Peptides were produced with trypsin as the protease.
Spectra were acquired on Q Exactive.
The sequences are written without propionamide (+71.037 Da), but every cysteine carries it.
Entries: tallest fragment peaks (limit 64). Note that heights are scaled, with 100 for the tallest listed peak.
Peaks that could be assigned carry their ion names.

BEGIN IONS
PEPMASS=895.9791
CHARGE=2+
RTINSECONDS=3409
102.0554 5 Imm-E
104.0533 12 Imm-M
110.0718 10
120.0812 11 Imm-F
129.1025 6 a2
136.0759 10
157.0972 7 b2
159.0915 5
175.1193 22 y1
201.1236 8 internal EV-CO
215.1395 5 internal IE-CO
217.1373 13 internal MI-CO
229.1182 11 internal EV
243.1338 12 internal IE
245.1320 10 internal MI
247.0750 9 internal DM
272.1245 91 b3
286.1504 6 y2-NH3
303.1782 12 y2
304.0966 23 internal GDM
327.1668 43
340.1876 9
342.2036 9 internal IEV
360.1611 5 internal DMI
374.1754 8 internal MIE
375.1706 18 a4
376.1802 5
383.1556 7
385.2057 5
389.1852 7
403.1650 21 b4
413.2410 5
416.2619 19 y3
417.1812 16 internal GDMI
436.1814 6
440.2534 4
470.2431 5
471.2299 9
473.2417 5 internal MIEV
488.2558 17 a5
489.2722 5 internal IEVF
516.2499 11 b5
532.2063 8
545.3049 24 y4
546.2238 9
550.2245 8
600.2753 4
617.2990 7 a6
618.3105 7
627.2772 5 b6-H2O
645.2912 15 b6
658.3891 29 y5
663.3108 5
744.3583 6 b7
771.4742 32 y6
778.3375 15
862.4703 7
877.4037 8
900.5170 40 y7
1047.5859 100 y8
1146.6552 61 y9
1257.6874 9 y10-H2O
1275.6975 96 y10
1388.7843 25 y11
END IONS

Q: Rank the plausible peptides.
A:
1. VGDMIEVFEIIEIQR (fairly confident, 90%)

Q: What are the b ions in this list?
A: b2, b3, b4, b5, b6 and b7.

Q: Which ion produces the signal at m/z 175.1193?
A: The peak at m/z 175.1193 is the ion y1, which here means the last residue (R), charge 1+.

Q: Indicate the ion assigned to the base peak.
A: At m/z 1047.5859 the ion is y8, which denotes the last 8 residues (FEIIEIQR), charge 1+.

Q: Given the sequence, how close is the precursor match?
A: Theory gives m/z 895.9715; the error is then +8.5 ppm.